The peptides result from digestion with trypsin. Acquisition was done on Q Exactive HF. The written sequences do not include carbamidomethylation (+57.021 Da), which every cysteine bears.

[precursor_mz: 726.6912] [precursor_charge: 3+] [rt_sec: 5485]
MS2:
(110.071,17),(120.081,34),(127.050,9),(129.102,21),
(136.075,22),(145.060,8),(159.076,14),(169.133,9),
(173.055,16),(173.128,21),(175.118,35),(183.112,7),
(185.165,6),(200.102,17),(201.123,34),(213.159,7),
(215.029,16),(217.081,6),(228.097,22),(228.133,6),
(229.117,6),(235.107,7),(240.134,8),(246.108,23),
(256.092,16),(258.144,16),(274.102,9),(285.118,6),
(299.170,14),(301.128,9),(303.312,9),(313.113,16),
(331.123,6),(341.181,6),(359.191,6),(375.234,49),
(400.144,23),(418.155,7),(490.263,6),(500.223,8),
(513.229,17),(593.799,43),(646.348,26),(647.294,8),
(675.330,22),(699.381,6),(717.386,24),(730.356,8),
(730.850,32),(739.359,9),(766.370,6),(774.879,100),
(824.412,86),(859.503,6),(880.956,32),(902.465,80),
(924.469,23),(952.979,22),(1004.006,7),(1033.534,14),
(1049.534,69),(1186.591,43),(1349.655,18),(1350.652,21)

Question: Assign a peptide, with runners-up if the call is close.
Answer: GDTGSLVAQYHFGQAGVDSLR (0.99)

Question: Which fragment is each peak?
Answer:
m/z 110.07: immonium H
m/z 120.08: immonium F
m/z 136.08: immonium Y
m/z 145.06: a2
m/z 159.08: internal TG
m/z 173.06: b2
m/z 173.13: internal SL-CO
m/z 175.12: y1
m/z 183.11: internal SL-H2O
m/z 185.17: internal LV-CO
m/z 200.10: internal AQ
m/z 201.12: internal SL
m/z 213.16: internal LV
m/z 217.08: internal DT
m/z 228.13: internal AGV
m/z 240.13: internal GSL-H2O
m/z 246.11: a3
m/z 256.09: b3-H2O
m/z 258.14: internal GSL
m/z 274.10: b3
m/z 299.17: internal VAQ
m/z 301.13: internal YH
m/z 313.11: b4-H2O
m/z 331.12: b4
m/z 359.19: internal TGSL
m/z 375.23: y3
m/z 400.14: b5-H2O
m/z 418.16: b5
m/z 490.26: y4
m/z 500.22: internal AQYH
m/z 513.23: b6-H2O
m/z 593.80: y11^2+
m/z 646.35: y6
m/z 675.33: y12^2+
m/z 699.38: y7-H2O
m/z 717.39: y7
m/z 730.36: y13-H2O^2+
m/z 730.85: y13-NH3^2+
m/z 739.36: y13^2+
m/z 766.37: y14-NH3^2+
m/z 774.88: y14^2+
m/z 824.41: y15^2+
m/z 880.96: y16^2+
m/z 902.47: y9
m/z 924.47: y17^2+
m/z 952.98: y18^2+
m/z 1049.53: y10
m/z 1186.59: y11
m/z 1349.66: y12
m/z 1350.65: y12 isotope

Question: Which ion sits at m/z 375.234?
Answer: The peak at m/z 375.234 is the ion y3, which here means the last 3 residues (SLR), charge 1+.